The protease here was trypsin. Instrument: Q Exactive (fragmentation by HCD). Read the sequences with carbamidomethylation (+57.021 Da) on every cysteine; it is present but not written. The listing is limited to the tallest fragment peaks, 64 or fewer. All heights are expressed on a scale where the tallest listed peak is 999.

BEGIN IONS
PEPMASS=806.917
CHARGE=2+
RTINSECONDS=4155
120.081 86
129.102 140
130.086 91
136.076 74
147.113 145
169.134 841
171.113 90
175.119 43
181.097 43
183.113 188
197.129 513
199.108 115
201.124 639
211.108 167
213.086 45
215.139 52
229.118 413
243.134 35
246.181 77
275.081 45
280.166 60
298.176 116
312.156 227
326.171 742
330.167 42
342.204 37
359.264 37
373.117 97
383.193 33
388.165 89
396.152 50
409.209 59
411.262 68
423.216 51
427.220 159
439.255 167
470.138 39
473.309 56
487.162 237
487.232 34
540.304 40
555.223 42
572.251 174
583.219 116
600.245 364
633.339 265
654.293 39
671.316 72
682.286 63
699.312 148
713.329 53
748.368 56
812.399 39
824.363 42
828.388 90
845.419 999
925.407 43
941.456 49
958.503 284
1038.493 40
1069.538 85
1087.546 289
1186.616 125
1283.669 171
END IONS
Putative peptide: EVTPVELPN(deam)CNLVK (prob. 99%)
Modified residues: deamidation on N9
Formula: C70H117N17O24S
Monoisotopic mass: 1611.8178 Da
Intensity explained: 86%
Bonds covered: 12 of 13
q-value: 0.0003
Neutral mass: 1611.819 Da
Fragment matches:
y1: 147.113
y2: 246.181
y3: 359.264
y4: 473.309
y5: 633.339
y6: 748.368
y7: 845.419
y7²⁺: 423.216
y8: 958.503
y9: 1087.546
y10: 1186.616
y11: 1283.669
b2: 229.118
b3: 330.167
b4: 427.220
y1-H2O: 129.102
y1-NH3: 130.086
y7-NH3: 828.388
y9-H2O: 1069.538
b2-H2O: 211.108
b3-H2O: 312.156
b4-H2O: 409.209
a2: 201.124
int PV-CO: 169.134
int TP-CO: 171.113
int TP-H2O: 181.097
int PV: 197.129
int TP: 199.108
int PN(deam): 213.086
int EL-CO: 215.139
int EL: 243.134
int CN: 275.081
int VTP-H2O: 280.166
int VTP: 298.176
int PVE: 326.171
int VEL: 342.204
int PN(deam)C: 373.117
int CNL: 388.165
int PVEL: 439.255
int PN(deam)CN: 487.162
int CNLV: 487.232
int PN(deam)CNL: 600.245
int PN(deam)CNLV: 699.312